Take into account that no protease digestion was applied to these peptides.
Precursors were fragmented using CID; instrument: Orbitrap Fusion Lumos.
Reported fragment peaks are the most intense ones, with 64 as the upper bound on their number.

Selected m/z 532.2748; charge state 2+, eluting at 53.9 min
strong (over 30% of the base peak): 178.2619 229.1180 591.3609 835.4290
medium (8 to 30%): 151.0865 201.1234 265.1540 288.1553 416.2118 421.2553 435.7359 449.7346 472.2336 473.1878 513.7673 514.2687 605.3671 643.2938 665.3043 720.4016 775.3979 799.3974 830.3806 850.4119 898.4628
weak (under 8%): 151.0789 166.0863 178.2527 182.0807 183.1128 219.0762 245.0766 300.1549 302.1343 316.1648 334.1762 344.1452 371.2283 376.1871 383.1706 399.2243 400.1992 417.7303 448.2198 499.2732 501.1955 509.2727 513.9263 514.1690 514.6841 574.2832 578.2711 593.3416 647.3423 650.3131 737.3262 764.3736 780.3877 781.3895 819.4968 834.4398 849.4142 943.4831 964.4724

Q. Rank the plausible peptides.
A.
1. VEDEGLRVF	high, 99%

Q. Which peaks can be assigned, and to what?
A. 166.0863 = y1, 201.1234 = a2, 229.1180 = b2, 245.0766 = internal-ED, 265.1540 = y2, 344.1452 = b3, 400.1992 = b7++, 421.2553 = y3, 449.7346 = b8++, 473.1878 = b4, 591.3609 = y5, 643.2938 = b6, 720.4016 = y6, 781.3895 = b7-H2O, 799.3974 = b7, 835.4290 = y7, 898.4628 = b8, 964.4724 = y8
Further peaks fit a co-eluting peptide: VEAVSFQHF [z=2] - 300.1549 = b3, 399.2243 = b4, 578.2711 = y4, 665.3043 = y5, 764.3736 = y6